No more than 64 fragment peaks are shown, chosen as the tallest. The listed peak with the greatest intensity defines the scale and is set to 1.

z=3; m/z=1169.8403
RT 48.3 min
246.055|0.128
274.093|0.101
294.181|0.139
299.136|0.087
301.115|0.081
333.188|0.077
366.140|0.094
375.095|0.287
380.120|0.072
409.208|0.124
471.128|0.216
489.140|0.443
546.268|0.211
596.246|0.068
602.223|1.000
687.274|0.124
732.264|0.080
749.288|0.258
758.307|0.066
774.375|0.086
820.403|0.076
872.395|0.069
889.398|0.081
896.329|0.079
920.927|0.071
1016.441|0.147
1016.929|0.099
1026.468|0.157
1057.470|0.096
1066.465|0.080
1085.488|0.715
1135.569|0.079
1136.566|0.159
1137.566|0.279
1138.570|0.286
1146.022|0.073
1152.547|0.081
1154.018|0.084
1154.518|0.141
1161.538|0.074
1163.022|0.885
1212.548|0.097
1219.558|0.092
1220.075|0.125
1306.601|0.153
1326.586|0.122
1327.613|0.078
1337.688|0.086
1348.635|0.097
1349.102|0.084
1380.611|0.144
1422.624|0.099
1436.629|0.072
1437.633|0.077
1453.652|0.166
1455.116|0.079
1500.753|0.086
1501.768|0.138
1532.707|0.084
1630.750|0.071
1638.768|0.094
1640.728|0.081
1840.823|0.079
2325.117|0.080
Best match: (fo)-C(cam)GENLFM(ox)SSIPNSWSDAIQNWHDEVHDFK
Estimated probability: 90%
Formula: C153H215N41O51S2; Theoretical neutral mass: 3506.4932 Da; Precursor error: +1.7 ppm; Matched intensity: 59%; Cleavages seen: 19 of 28; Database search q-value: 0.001; Precursor neutral mass: 3506.499 Da
Peak assignments: 602.223 (b(5)), 1163.022 (y(19) 2+), 489.140 (b(4)), 375.095 (b(3)), 749.288 (b(6)), 471.128 (b(4)-H2O), 546.268 (y(4)), 1453.652 (y(24) 2+), 1026.468 (y(8)), 1306.601 (y(22) 2+), 1154.518 (y(19)-NH3 2+), 294.181 (y(2)), 246.055 (b(2)), 409.208 (y(3)), 687.274 (internal PNSWSD), 1326.586 (y(10)), 1212.548 (y(9)), 1057.470 (y(17) 2+), 1638.768 (y(13)), 1219.558 (y(20) 2+), 299.136 (internal PNS), 774.375 (y(6)), 1154.018 (y(19)-H2O 2+), 889.398 (y(7)), 301.115 (internal GEN), 732.264 (b(6)-NH3), 1840.823 (y(15)), 896.329 (b(7)), 1437.633 (y(11)-NH3), 1436.629 (y(11)-H2O), 920.927 (y(15) 2+)

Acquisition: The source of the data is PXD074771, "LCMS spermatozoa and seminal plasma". This one is from Equus caballus. Protein digestion was performed with trypsin. Setup: Q Exactive HF, HCD.